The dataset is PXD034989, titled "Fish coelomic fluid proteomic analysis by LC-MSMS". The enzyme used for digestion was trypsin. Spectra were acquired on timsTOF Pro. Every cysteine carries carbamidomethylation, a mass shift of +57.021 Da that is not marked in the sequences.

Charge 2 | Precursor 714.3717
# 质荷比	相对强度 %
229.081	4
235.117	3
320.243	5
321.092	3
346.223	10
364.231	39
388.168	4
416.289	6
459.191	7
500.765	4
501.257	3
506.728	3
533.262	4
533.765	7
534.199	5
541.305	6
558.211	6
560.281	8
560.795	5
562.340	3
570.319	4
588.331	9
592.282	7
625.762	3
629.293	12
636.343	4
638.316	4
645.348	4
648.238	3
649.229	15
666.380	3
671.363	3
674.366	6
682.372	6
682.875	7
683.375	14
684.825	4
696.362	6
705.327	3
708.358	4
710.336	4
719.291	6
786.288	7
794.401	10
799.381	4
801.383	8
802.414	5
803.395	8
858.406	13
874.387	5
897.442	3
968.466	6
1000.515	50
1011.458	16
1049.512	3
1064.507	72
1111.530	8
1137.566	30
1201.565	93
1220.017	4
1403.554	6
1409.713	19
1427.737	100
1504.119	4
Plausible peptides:
1. LLHPTM(ox)MGDVLGK, 55%
2. LLHPTMM(ox)GDVLGK, 45%
The doubt is over which residue is modified.
Peaks accounted for under the best match:
346.223  b3-H2O
364.231  b3
416.289  y4
506.728  b9++
534.199  PTM(ox)MG internal
562.340  b5
570.319  y6-H2O
588.331  y6
592.282  y11-H2O++
649.229  PTM(ox)MGD internal
682.372  precursor-CH4SO++
682.875  precursor-CH4SO++ iso1
802.414  y8-CH4SO
897.442  b8
1000.515  y10-CH4SO
1064.507  y10
1111.530  b10
1137.566  y11-CH4SO
1201.565  y11
1427.737  precursor